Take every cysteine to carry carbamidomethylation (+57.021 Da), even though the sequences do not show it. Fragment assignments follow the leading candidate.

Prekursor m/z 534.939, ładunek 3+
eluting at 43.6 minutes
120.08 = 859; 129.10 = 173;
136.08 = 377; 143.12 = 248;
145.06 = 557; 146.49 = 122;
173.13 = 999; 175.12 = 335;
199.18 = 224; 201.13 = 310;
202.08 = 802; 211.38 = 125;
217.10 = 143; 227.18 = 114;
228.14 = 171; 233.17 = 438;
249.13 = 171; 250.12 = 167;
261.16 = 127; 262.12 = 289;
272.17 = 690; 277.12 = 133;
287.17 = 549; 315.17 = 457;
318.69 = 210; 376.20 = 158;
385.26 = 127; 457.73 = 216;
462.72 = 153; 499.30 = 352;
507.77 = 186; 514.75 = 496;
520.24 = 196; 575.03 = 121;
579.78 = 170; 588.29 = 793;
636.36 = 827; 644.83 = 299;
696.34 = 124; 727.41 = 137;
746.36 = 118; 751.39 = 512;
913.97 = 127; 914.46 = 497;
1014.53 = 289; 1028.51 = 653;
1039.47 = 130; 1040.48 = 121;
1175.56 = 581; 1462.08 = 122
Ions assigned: [(175.12, "y1"), (272.17, "y2"), (385.26, "y3"), (499.30, "y4"), (636.36, "y5"), (318.69, "y5^2"), (751.39, "y6"), (376.20, "y6^2"), (914.46, "y7"), (457.73, "y7^2"), (1028.51, "y8"), (514.75, "y8^2"), (1175.56, "y9"), (588.29, "y9^2"), (644.83, "y10^2"), (145.06, "b2"), (202.08, "b3"), (315.17, "b4"), (579.78, "y9-17^2"), (287.17, "a4"), (199.18, "int LI-28"), (227.18, "int LI"), (228.14, "int NI"), (233.17, "int IF-28"), (261.16, "int IF"), (262.12, "int FN"), (120.08, "immonium F"), (136.08, "immonium Y")]
Candidate peptides:
1. SGGLIFNYDHNIPR, 0.99
Chemical formula: C72H107N21O21; Calculated mass: 1601.7950 Da; Matched intensity: 73%; Bonds covered: 12 of 13; Source protein: Trafficking protein particle complex subunit (LOC113497809, A0A7E5VYD8); Protein positions: 12-25; Protein's organism: Trichoplusia ni

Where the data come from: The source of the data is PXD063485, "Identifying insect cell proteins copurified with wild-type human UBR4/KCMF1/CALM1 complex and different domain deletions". The sample under study is from Trichoplusia ni. Conditions of this sample: strain: High Five cells; material: purified recombinant human UBR4/KCMF1/CALM1 complex with copurified insect proteins; extract: HisTrap affinity and size-exclusion purification. The proteins had been digested by trypsin. Peptides were fragmented with HCD and the spectra were recorded on Orbitrap Exploris 480.